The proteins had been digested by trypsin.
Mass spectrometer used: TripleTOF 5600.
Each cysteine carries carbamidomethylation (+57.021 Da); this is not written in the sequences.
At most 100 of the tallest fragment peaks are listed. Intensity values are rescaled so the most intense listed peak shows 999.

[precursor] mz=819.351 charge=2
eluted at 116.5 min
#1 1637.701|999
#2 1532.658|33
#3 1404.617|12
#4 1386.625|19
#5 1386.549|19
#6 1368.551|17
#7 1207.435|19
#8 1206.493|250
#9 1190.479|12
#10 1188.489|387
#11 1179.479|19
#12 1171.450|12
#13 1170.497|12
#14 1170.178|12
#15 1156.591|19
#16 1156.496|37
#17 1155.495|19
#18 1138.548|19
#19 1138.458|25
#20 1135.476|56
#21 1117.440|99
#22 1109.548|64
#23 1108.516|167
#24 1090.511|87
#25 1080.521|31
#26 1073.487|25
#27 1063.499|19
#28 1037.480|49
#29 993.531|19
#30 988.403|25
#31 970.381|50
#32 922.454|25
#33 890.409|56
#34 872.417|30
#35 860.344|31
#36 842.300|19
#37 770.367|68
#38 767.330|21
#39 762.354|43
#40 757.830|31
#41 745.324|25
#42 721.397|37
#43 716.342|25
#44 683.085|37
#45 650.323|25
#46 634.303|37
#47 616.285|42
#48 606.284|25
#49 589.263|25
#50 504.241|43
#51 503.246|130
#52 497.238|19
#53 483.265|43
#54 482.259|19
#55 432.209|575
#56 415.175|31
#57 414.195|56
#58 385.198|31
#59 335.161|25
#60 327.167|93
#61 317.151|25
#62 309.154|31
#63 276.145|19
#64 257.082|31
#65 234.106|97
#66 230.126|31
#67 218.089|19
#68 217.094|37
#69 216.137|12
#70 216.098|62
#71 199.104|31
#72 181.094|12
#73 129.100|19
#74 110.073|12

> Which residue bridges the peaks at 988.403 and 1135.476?
Measured gap 147.073 versus residue mass 147.068: a match to phenylalanine (F).

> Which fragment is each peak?
y2	234.106
y3	335.161
y4	432.209
y5	503.246
y6	650.323
y10	1156.591
b7	860.344
b8	988.403
b9	1135.476
b10	1206.493
b12	1404.617
b13	1532.658
y2-H2O	216.098
y3-H2O	317.151
y4-H2O	414.195
b5-H3PO4	497.238
b6-H3PO4	634.303
b7-H3PO4	762.354
b8-H3PO4	890.409
b8-H2O	970.381
b9-H3PO4	1037.480
b9-H2O	1117.440
b10-H3PO4	1108.516
b10-H2O	1188.489
b12-H2O	1386.625
b13-H2O++	757.830
precursor-H3PO4++	770.367
immonium H	110.073

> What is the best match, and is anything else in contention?
1. EGS(ph)QLHQQFAPTQS [99%]

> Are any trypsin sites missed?
There are none.